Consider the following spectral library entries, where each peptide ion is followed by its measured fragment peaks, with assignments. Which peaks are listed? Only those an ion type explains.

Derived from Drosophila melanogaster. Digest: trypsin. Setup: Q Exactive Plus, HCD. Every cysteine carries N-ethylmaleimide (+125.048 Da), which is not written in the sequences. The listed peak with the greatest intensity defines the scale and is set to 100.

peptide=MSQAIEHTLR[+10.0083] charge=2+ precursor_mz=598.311
84.045: 31 "E-H2O immonium"; 86.097: 67 "L/I immonium"; 101.072: 94 "Q immonium"; 104.053: 64 "M immonium"; 110.072: 42 "H immonium";
185.128: 45 "y1"; 191.085: 27 "a2"; 216.098: 22 "SQ internal"; 219.080: 20 "b2"; 243.134: 18 "IE internal";
287.135: 20 "SQA internal"; 313.186: 19 "QAI internal"; 329.128: 27 "b3-H2O"; 347.139: 30 "b3"; 399.259: 24 "y3";
418.176: 45 "b4"; 425.245: 16 "y7^2+"; 480.269: 52 "y8-H2O^2+"; 480.762: 55 "y8-NH3^2+"; 489.274: 25 "y8^2+";
532.790: 82 "y9^2+"; 536.319: 52 "y4"; 589.308: 34 "prec-H2O^2+"; 665.361: 89 "y5"; 778.447: 82 "y6";
849.482: 100 "y7"; 977.540: 27 "y8"; 1064.573: 27 "y9"
Probability: 99%

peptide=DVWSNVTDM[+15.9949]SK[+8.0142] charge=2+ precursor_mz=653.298
137.116: 6 "y1-H2O"; 159.092: 100 "W immonium"; 187.108: 47 "a2"; 201.124: 7 "VT internal"; 215.103: 17 "b2";
242.160: 5 "y2"; 274.119: 10 "WS internal"; 389.196: 7 "y3"; 401.182: 11 "b3"; 504.221: 10 "y4";
537.737: 13 "y9-NH3^2+"; 541.270: 7 "y5-CH4SO"; 546.250: 14 "y9^2+"; 605.270: 32 "y5"; 704.339: 14 "y6";
754.382: 6 "y7-CH4SO"; 818.381: 30 "y7"; 841.415: 13 "y8-CH4SO"; 905.413: 47 "y8"; 1091.492: 19 "y9"
Probability: 99%

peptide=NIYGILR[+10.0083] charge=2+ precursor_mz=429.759
86.097: 49 "L/I immonium"; 87.056: 4 "a1"; 136.076: 8 "Y immonium"; 185.128: 8 "y1"; 200.140: 100 "a2";
228.134: 18 "b2"; 298.212: 3 "y2"; 316.193: 1 "y5^2+"; 334.177: 2 "IYG internal"; 391.197: 2 "b3";
411.295: 2 "y3"; 421.244: 2 "prec-NH3^2+"; 468.317: 23 "y4"; 631.381: 60 "y5"
Probability: 95%